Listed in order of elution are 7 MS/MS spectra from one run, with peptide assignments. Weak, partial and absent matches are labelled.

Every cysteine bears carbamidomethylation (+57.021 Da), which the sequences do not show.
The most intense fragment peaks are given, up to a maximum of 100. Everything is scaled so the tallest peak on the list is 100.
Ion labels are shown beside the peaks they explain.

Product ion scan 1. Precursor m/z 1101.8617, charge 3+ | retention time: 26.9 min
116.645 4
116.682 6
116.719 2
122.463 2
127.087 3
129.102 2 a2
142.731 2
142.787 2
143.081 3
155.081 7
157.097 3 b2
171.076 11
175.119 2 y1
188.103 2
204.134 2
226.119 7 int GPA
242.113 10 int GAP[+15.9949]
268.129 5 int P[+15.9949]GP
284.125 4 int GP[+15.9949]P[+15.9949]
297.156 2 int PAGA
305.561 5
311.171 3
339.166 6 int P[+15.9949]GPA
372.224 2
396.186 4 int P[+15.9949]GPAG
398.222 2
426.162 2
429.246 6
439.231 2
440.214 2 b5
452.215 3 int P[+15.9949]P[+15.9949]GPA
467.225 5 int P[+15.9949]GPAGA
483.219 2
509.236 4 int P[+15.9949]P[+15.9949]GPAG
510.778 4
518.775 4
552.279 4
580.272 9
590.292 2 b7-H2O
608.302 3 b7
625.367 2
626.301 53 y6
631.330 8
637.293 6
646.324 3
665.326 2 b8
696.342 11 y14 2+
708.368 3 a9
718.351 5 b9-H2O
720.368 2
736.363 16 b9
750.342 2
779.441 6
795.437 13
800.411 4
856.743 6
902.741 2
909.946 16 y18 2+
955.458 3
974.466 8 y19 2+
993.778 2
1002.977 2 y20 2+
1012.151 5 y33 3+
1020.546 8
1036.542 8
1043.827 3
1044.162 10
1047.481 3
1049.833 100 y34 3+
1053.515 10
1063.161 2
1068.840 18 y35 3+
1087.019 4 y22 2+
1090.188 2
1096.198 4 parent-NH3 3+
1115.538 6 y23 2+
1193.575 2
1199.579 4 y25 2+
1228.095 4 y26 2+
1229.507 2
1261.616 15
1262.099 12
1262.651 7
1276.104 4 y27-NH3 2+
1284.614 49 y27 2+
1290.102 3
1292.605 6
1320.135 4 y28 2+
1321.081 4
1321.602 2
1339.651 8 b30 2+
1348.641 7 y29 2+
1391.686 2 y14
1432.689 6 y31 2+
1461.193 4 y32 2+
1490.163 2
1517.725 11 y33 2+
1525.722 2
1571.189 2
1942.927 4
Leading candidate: VGP[+15.9949]P[+15.9949]GPAGAP[+15.9949]GPAGPAGEP[+15.9949]GKEGPP[+15.9949]GLRGDP[+15.9949]GSHGR - unlikely, 35%
Neutral mass: 3302.563 Da

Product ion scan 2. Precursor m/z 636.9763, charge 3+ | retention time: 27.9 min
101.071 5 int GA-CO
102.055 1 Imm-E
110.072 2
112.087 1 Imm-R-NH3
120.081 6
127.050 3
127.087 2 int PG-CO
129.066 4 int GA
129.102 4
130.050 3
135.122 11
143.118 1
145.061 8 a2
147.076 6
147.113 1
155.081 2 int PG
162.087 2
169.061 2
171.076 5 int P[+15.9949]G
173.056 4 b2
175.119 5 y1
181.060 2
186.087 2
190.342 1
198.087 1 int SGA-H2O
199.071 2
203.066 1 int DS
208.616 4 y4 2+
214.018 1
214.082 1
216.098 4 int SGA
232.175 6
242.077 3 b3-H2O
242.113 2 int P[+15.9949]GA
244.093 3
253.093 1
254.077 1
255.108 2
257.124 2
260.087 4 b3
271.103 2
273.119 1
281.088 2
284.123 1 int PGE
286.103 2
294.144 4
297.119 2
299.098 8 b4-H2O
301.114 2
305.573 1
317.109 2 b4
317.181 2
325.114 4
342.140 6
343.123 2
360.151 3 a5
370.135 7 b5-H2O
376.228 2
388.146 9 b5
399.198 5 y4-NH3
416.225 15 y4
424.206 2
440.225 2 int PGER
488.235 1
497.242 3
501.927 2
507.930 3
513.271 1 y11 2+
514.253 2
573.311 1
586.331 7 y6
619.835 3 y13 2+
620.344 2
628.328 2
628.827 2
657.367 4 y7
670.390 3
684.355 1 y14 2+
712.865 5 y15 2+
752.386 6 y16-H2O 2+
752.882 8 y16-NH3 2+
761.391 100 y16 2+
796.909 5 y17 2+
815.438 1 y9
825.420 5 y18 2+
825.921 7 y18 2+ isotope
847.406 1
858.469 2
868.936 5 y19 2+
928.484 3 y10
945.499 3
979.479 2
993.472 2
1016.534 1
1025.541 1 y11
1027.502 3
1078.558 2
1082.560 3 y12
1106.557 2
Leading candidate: GDSGAPGERGPP[+15.9949]GTAGIP[+15.9949]GAR - likely, 75%
Neutral mass: 1907.907 Da

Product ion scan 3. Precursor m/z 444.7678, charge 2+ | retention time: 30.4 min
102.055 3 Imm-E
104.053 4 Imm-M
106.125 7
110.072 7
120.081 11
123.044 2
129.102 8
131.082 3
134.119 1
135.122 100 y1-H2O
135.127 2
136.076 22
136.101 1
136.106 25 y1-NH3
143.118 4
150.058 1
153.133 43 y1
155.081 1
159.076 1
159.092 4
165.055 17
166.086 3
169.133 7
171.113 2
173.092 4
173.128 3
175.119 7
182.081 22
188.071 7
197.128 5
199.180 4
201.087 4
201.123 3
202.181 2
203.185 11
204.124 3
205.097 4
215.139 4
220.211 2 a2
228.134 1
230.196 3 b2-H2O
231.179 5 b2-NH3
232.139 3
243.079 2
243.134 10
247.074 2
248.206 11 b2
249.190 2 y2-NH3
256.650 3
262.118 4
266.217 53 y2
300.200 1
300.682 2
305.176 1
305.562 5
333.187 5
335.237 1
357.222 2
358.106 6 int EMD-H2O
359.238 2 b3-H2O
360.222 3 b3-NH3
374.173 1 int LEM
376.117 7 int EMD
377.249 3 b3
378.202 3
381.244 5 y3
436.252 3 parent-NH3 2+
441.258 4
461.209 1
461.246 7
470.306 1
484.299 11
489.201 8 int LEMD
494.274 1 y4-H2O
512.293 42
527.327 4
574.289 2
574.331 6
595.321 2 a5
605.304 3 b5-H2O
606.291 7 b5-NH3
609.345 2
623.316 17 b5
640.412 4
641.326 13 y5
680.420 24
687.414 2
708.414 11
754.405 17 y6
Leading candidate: K[+6.0201]LEMDLK[+6.0201] - confident, 99%
Molecular formula: C26[13C]12H69N9O12S; Precursor mass error: +2.4 ppm; Bonds covered: 6 of 6; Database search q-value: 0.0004; From protein: Myosin-9 (Myh9, Q8VDD5); Neutral mass: 887.521 Da; Order not shown by the fragments: none

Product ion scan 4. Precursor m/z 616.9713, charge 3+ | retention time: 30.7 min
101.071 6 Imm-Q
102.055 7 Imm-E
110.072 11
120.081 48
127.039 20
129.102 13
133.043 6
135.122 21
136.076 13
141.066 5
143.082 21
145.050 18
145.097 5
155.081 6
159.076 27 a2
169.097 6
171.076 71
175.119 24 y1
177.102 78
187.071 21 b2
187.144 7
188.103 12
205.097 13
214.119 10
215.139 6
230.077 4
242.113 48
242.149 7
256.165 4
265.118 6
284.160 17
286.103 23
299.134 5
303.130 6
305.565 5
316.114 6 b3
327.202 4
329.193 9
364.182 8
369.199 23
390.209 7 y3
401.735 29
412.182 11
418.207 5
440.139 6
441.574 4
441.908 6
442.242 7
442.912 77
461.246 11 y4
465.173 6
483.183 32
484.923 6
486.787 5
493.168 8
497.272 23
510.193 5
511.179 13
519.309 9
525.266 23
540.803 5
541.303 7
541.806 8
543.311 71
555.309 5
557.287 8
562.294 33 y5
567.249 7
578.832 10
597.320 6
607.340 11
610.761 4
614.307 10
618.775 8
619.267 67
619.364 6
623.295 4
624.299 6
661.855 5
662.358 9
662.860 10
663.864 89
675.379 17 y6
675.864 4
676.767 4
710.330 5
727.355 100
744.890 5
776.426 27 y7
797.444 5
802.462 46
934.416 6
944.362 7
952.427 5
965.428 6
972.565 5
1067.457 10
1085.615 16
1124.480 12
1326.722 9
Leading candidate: DAEESKGN[+0.9840]QLTLTASQR - possible, 60% or DAEESKGNQ[+0.9840]LTLTASQR - unlikely, 15% or DAEESKGNQLTLTASQR with an M+1 precursor - unlikely, 10%
From protein: Matrix extracellular phosphoglycoprotein (Mepe, Q8K4L6); Neutral mass: 1847.892 Da

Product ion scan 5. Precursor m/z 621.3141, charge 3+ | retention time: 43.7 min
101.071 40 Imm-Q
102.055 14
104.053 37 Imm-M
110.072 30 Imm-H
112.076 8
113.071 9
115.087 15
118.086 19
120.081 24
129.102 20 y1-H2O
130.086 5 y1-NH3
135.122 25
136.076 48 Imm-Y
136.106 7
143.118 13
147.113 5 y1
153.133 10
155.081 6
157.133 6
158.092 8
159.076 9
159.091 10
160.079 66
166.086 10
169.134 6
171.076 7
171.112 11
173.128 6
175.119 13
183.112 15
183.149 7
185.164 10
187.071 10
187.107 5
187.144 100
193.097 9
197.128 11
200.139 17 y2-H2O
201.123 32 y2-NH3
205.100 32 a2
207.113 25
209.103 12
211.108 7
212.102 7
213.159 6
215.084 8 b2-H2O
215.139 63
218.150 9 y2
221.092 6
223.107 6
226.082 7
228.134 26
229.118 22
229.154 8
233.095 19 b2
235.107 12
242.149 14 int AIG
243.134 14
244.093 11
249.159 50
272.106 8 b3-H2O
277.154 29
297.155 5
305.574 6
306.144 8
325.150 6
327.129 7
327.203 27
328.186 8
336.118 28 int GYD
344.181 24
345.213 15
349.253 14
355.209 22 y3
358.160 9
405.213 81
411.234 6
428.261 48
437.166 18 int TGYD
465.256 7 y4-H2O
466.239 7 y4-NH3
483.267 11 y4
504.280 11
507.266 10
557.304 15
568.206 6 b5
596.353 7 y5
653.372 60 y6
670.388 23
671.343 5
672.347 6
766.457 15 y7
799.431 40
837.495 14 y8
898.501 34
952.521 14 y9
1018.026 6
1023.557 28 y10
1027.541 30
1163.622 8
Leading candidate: MTGYDIRADAIGIQHAK with an M+2 precursor - probable, 90%
Molecular formula: C80H130N24O25S; Bonds covered: 12 of 16; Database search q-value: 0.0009; From protein: Nebulin (Neb, A0A571BF58); Neutral mass: 1860.920 Da (M+2 peak); Order not shown by the fragments: M1-T2, G3-D5, I6-R7

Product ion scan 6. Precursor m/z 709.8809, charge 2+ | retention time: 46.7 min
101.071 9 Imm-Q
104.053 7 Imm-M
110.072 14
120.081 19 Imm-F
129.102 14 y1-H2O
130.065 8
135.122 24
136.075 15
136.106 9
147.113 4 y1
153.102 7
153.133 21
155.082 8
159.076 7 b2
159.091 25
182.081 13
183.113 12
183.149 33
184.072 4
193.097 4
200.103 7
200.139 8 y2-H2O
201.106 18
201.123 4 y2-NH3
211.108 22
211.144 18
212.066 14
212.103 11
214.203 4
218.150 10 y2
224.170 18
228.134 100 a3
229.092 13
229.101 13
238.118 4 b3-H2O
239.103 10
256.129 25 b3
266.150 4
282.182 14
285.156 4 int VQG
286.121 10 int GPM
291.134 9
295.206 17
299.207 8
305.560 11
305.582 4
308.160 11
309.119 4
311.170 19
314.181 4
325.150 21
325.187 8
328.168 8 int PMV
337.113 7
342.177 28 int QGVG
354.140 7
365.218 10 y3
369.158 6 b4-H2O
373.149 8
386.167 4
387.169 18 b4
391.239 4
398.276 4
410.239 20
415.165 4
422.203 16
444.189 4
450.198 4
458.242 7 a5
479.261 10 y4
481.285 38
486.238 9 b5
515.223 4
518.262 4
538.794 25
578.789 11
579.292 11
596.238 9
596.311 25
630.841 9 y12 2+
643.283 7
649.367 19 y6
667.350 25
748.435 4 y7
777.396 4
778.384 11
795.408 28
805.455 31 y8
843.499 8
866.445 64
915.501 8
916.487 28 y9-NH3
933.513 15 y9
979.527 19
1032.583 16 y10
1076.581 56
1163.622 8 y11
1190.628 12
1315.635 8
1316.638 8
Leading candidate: TGPMVQGVGINFAK - probable, 90%
Molecular formula: C63H103N17O18S; Precursor mass error: +6.0 ppm; Bonds covered: 11 of 13; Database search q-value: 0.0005; From protein: Thrombospondin-4 (Thbs4, Q9Z1T2); Neutral mass: 1417.747 Da; Order not shown by the fragments: T1-G2, G9-I10

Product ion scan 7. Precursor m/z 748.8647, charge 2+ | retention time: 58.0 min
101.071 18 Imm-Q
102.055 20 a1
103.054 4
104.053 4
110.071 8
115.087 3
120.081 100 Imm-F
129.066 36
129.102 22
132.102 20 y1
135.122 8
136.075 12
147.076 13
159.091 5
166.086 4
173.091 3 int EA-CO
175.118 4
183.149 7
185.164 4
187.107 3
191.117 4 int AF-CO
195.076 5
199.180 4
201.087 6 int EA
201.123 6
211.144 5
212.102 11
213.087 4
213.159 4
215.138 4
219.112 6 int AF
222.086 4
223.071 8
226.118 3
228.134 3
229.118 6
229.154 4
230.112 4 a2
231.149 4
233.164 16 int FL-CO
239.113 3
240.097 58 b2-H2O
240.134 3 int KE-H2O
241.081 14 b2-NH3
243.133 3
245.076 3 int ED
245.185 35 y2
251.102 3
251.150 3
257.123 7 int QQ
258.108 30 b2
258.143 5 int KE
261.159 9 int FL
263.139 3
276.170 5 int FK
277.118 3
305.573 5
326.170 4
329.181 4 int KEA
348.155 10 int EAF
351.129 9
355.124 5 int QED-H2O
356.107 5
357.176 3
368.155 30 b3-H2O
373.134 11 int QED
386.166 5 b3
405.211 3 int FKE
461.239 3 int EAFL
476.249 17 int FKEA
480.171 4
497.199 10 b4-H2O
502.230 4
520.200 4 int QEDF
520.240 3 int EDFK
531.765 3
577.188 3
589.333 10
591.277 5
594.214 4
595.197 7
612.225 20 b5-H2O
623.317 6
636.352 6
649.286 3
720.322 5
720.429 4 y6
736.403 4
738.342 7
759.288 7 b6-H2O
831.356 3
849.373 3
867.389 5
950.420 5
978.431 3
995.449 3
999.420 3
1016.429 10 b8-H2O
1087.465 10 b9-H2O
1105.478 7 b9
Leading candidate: EQQEDFKEAFLL - confident, 99%
Molecular formula: C68H101N15O23; Precursor mass error: -3.1 ppm; Bonds covered: 6 of 11; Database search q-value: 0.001; From protein: Myosin light chain 1/3, skeletal muscle isoform (Myl1, P05977); Neutral mass: 1495.715 Da; Order not shown by the fragments: E1-Q2, E4-F6, K7-A9

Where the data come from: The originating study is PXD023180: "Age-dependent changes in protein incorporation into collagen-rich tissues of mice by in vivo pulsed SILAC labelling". Source organism: Mus musculus. Protease: trypsin. The method of fragmentation was HCD.